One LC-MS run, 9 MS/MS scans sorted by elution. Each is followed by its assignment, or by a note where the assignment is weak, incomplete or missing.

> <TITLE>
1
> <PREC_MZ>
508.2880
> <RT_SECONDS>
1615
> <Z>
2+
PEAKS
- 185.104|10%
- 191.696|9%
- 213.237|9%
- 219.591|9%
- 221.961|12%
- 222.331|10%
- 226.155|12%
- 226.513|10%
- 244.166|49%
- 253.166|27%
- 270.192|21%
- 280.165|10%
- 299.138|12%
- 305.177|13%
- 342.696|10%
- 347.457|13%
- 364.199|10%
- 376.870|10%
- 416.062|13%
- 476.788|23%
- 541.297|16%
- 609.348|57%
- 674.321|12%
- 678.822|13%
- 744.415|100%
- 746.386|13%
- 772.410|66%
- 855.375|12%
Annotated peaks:
* 244.166 = y2
* 746.386 = y6
* 270.192 = b2
* 609.348 = b5
* 305.177 = b5^2+
* 772.410 = b6
* 226.155 = y2-H2O
* 253.166 = b2-NH3
* 744.415 = a6
Plausible peptides:
1. LRPQNYPK: 0.45
Precursor neutral mass: 1014.561 Da

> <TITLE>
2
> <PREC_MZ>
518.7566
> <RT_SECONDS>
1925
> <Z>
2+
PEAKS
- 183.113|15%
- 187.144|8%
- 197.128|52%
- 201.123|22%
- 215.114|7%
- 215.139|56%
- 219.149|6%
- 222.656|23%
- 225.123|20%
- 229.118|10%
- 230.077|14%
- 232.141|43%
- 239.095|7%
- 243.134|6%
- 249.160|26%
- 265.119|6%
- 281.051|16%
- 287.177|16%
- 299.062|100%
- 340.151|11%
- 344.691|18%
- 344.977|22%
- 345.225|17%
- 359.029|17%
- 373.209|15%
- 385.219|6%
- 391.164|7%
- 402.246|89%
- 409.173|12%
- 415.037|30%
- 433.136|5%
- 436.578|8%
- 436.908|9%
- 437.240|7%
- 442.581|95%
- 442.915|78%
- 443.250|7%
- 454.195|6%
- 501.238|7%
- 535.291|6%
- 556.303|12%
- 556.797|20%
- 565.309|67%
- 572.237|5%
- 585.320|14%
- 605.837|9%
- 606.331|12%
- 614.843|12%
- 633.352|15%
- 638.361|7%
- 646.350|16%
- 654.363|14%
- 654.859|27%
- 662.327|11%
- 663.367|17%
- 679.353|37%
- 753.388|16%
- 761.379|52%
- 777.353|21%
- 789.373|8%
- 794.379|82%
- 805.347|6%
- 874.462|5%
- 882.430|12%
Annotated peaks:
* 232.141 = y2
* 345.225 = y3
* 402.246 = y4
* 565.309 = y5
* 679.353 = y6
* 794.379 = y7
* 243.134 = b2
* 215.114 = y2-NH3
* 385.219 = y4-NH3
* 662.327 = y6-NH3
* 777.353 = y7-NH3
* 225.123 = b2-H2O
* 340.151 = b3-H2O
* 454.195 = b4-H2O
* 215.139 = a2
Plausible peptides:
1. ELDNYGIGR: 0.99
Modifications: none
Calculated monoisotopic mass: 1035.4985 Da
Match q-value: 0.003
Taxon: Chlorobaculum tepidum
Precursor neutral mass: 1035.499 Da
Order not shown by the fragments: E1-L2, G8-R9

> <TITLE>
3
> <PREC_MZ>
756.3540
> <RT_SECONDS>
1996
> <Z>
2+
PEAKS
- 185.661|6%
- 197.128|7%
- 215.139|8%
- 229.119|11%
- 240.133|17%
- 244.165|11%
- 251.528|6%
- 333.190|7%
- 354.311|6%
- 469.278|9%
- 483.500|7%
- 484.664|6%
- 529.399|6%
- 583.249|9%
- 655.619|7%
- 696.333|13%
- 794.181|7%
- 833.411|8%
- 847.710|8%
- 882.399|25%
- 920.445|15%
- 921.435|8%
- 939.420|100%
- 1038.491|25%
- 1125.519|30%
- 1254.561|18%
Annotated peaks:
* 333.190 = y3
* 583.249 = y5
* 696.333 = y6
* 882.399 = y8
* 939.420 = y9
* 1038.491 = y10
* 1125.519 = y11
* 1254.561 = y12
* 240.133 = b3-H2O
* 229.119 = internal-VE
Plausible peptides:
1. GTVESVGGELSM(+31.99)TGR: 0.85
Modifications: dioxidation on M12
Calculated monoisotopic mass: 1510.6933 Da
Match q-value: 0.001
Taxon: Chlorobaculum tepidum
Precursor neutral mass: 1510.693 Da
Order not shown by the fragments: G1-V3, G8-E9, S11-M12, T13-R15

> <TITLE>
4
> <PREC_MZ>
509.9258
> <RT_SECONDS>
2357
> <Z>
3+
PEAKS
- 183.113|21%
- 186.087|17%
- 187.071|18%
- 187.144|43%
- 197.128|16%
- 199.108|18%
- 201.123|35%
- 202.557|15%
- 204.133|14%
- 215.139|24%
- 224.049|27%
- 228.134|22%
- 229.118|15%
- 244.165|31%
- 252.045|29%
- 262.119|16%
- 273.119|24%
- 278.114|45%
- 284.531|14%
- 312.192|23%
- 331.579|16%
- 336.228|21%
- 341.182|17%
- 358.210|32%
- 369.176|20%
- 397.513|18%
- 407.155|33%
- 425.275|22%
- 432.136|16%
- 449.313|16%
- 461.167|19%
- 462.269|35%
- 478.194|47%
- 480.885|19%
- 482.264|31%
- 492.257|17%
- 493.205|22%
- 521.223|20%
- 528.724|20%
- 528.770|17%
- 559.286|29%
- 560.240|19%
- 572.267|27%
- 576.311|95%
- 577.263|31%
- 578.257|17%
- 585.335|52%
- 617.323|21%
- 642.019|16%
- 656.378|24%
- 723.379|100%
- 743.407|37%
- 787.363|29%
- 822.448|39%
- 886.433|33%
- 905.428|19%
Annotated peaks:
* 462.269 = y4
* 576.311 = y5
* 723.379 = y6
* 822.448 = y7
* 278.114 = b2
* 407.155 = b3
* 478.194 = b4
* 577.263 = b5
* 358.210 = y3-NH3
* 559.286 = y5-NH3
* 461.167 = b4-NH3
* 560.240 = b5-NH3
* 787.363 = b7-NH3
Plausible peptides:
1. YNEAVQVFNSSIR via the M+1 peak: 0.99
Modifications: none
Calculated monoisotopic mass: 1525.7525 Da
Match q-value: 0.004
Taxon: Chlorobaculum tepidum
Precursor neutral mass: 1526.756 Da (M+1 peak)
Order not shown by the fragments: Y1-N2, S10-R13

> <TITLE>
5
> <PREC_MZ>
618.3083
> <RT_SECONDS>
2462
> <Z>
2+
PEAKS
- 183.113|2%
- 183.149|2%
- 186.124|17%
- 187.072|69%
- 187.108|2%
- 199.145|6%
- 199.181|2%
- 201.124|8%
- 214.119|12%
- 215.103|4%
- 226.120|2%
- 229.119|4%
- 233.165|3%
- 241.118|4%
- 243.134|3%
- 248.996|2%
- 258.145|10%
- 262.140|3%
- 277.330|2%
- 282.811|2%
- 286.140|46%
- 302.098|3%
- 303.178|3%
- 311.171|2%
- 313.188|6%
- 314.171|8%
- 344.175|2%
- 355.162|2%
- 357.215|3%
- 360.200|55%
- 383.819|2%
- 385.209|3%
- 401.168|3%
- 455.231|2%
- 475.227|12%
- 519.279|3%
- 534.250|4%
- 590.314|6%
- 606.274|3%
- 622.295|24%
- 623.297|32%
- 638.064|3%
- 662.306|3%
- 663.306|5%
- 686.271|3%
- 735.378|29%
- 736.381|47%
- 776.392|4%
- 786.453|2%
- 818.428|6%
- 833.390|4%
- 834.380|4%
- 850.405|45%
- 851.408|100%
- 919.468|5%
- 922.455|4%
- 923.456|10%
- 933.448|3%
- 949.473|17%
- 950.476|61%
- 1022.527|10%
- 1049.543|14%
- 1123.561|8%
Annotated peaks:
* 303.178 = y2
* 360.200 = y3
* 475.227 = y4
* 622.295 = y5
* 735.378 = y6
* 850.405 = y7
* 949.473 = y8
* 187.072 = b2
* 286.140 = b3
* 385.209 = b4
* 258.145 = a3
* 357.215 = a4
* 187.108 = internal-VD-CO
* 199.145 = internal-VV
* 201.124 = internal-EV-CO
* 215.103 = internal-VD
* 229.119 = internal-EV
* 314.171 = internal-VVD
* 623.297 = y5 isotope
* 736.381 = y6 isotope
* 851.408 = y7 isotope
* 950.476 = y8 isotope
Plausible peptides:
1. GEVVDLFDGQR via the M+1 peak: 0.99
Modifications: none
Calculated monoisotopic mass: 1233.5990 Da
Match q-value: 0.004
Taxon: Chlorobaculum tepidum
Precursor neutral mass: 1234.602 Da (M+1 peak)
Order not shown by the fragments: G1-E2, Q10-R11

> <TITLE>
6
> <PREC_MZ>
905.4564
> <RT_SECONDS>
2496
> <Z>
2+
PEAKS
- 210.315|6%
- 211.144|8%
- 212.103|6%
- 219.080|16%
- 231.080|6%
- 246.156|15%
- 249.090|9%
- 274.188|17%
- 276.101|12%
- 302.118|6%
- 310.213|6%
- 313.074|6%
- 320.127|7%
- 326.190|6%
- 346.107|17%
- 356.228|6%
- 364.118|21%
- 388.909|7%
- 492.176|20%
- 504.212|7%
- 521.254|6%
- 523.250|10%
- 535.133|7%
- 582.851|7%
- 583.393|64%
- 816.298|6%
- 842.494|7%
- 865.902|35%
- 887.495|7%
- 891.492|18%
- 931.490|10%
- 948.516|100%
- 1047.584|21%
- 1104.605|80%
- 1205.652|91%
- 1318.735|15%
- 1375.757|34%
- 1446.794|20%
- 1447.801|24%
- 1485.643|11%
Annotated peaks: no assignments
Plausible peptides: unassigned
Precursor neutral mass: 1808.898 Da

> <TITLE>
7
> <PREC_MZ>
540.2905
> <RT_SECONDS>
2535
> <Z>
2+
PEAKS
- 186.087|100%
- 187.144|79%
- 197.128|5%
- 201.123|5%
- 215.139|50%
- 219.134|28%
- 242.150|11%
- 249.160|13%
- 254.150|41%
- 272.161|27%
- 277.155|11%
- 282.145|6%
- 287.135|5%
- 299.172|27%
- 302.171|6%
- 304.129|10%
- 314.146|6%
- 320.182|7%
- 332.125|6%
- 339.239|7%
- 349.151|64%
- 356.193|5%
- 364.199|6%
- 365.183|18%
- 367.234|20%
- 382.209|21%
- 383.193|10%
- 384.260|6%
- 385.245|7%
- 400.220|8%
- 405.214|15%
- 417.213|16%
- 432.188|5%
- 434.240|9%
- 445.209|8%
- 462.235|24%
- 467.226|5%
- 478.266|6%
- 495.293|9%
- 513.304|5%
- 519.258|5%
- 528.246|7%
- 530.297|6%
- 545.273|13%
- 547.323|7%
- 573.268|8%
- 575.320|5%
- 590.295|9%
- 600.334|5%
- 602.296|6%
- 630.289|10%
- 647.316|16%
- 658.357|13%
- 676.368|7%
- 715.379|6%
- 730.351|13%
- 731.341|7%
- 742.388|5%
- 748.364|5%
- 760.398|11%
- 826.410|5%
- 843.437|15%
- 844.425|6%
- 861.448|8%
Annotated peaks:
* 219.134 = y2
* 320.182 = y3
* 186.087 = b2
* 349.151 = b3
* 462.235 = b4
* 590.295 = b5
* 647.316 = b6
* 760.398 = b7
* 861.448 = b8
* 201.123 = y2-H2O
* 302.171 = y3-H2O
* 600.334 = y6-H2O
* 332.125 = b3-NH3
* 445.209 = b4-NH3
* 573.268 = b5-NH3
* 630.289 = b6-NH3
* 742.388 = b7-H2O
* 843.437 = b8-H2O
* 844.425 = b8-NH3
* 434.240 = a4
* 254.150 = internal-GIT-H2O
* 272.161 = internal-GIT
* 299.172 = internal-LQG
* 385.245 = internal-GITI
* 400.220 = internal-QGIT
* 405.214 = internal-QYL
Plausible peptides:
1. GQYLQGITIS: 0.99
Modifications: none
Calculated monoisotopic mass: 1078.5659 Da
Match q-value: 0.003
Taxon: Chlorobaculum tepidum
Precursor neutral mass: 1078.566 Da
Order not shown by the fragments: G1-Q2, I9-S10

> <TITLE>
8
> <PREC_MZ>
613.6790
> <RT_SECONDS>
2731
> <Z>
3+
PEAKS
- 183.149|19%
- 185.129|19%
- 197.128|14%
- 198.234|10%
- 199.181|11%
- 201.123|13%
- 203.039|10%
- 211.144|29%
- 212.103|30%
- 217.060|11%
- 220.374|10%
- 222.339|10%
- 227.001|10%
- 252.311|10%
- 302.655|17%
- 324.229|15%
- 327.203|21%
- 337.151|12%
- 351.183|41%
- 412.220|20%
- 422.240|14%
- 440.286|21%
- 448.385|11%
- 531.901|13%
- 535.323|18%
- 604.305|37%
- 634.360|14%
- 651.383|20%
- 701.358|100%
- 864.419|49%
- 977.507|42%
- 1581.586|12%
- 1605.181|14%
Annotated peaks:
* 604.305 = y6
* 302.655 = y6^2+
* 701.358 = y7
* 351.183 = y7^2+
* 864.419 = y8
* 977.507 = y9
* 185.129 = b2
* 327.203 = b4
* 440.286 = b5
* 651.383 = b7
* 634.360 = b7-NH3
* 183.149 = internal-LP-CO
* 211.144 = internal-LP
* 212.103 = internal-PN
* 324.229 = internal-PIL
* 422.240 = internal-LPNP
* 535.323 = internal-PNPIL
Plausible peptides:
1. LAAALPNPILYPPTGSSR via the M+1 peak: 0.90
Modifications: none
Calculated monoisotopic mass: 1837.0098 Da
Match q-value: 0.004
Taxon: Chlorobaculum tepidum
Precursor neutral mass: 1838.015 Da (M+1 peak)
Order not shown by the fragments: L1-A2, P6-N7, P8-I9, P13-R18

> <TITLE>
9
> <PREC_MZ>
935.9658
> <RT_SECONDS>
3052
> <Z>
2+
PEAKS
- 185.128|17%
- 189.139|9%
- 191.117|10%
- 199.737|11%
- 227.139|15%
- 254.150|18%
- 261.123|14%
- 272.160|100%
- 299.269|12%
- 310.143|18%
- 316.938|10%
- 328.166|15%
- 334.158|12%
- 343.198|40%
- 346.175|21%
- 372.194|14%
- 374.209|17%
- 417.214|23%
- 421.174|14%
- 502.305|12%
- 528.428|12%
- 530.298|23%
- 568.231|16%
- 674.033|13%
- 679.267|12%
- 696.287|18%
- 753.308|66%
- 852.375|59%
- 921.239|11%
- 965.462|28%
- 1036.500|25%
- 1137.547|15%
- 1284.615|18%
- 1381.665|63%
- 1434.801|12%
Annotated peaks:
* 310.143 = y2
* 568.231 = y4
* 696.287 = y5
* 753.308 = y6
* 852.375 = y7
* 965.462 = y8
* 1036.500 = y9
* 1137.547 = y10
* 1284.615 = y11
* 1381.665 = y12
* 272.160 = b3
* 343.198 = b4
* 421.174 = y3-H2O
* 679.267 = y5-NH3
* 254.150 = b3-H2O
* 185.128 = internal-AL
* 328.166 = internal-PFT-H2O
* 346.175 = internal-PFT
* 417.214 = internal-PFTA
* 530.298 = internal-PFTAI
Plausible peptides:
1. SALAFPFTAIVGQEEM(+31.99)K: 0.90
Modifications: dioxidation on M16
Calculated monoisotopic mass: 1869.9183 Da
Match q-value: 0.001
Taxon: Chlorobaculum tepidum
Precursor neutral mass: 1869.917 Da
Order not shown by the fragments: S1-L3, M16-K17

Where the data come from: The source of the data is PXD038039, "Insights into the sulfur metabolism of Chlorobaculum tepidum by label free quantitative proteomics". Organism(s): Chlorobaculum tepidum TLS. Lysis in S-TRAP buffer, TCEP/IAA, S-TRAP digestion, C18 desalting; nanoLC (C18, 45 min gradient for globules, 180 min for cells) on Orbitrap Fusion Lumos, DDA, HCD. Sample details: material: extracellular sulfur globules; time: 40 hours post incubation. Protease used: trypsin. Fragmented by HCD.